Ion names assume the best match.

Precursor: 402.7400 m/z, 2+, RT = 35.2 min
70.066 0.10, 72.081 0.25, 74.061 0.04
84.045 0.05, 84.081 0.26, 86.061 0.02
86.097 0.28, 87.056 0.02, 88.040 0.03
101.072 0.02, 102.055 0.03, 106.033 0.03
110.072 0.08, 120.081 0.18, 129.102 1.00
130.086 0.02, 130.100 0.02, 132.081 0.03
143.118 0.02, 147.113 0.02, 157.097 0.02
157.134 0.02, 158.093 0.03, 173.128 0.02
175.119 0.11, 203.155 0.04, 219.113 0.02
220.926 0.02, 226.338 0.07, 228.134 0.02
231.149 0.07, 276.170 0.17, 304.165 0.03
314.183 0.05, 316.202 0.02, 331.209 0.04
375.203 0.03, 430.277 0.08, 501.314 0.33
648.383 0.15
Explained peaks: 175.119 -> y1, 331.209 -> y3, 430.277 -> y4, 501.314 -> y5, 648.383 -> y6, 157.097 -> b1, 304.165 -> b2, 375.203 -> b3, 158.093 -> y1-NH3, 314.183 -> y3-NH3, 129.102 -> a1, 276.170 -> a2, 219.113 -> int. FA, 228.134 -> int. AVG, 72.081 -> immonium V, 120.081 -> immonium F
Best candidate: (cam)-VFAVGVR - 0.90
Modifications: carbamidomethylation on the N-terminus
Precursor error: +0.1 ppm
Explained intensity: 65%
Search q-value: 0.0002
Precursor neutral mass: 803.465 Da
Order not shown by the fragments: G5-V6

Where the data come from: The sample analysed here came from Homo sapiens. Sample conditions: material: Achilles tendon biopsy; clinical group: acute Achilles tendon rupture; method: C18 nanoLC, Q Exactive HF, data-dependent HCD. The peptides come from proteins digested with trypsin. Fragmentation: HCD.